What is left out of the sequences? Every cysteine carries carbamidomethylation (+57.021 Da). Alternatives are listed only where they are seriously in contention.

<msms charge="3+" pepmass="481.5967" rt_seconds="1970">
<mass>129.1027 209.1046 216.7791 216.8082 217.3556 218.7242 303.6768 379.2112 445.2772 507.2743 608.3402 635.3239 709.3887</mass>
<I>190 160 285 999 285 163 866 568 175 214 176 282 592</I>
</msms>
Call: HAAVQAGVTYLNAK
Assignment confidence: 0.99
Chemical formula: C64H103N19O19
Calculated mass: 1441.7678 Da
Share of listed intensity explained: 48%
Bonds covered: 7 of 13
From protein: UDP-N-acetylmuramoylalanine--D-glutamate ligase (murD, Q8DVE3)
Order not shown by the fragments: H1-A2, A3-V4, A6-G7, L11-K14
What each peak is: 709.3887 y6, 379.2112 b4, 635.3239 b7, 507.2743 b5, 129.1027 y1-H2O, 608.3402 y5, 445.2772 y4, 209.1046 b2

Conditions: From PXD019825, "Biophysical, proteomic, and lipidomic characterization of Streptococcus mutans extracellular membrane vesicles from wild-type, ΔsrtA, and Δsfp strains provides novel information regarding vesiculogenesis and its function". Derived from Streptococcus mutans serotype C. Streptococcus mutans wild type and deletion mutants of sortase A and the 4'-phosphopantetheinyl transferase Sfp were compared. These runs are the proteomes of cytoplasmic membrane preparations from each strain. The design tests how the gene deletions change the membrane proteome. Bligh and Dyer protein extraction, trypsin/Lys-C digestion, nanoLC on C18 with a 260 min gradient, Q Exactive HF Orbitrap, label-free, data-dependent acquisition. Sample conditions: material: cytoplasmic membrane; medium: Terleckyj defined medium; genotype: wild type. Protein cleavage by trypsin. MS used: Q Exactive HF.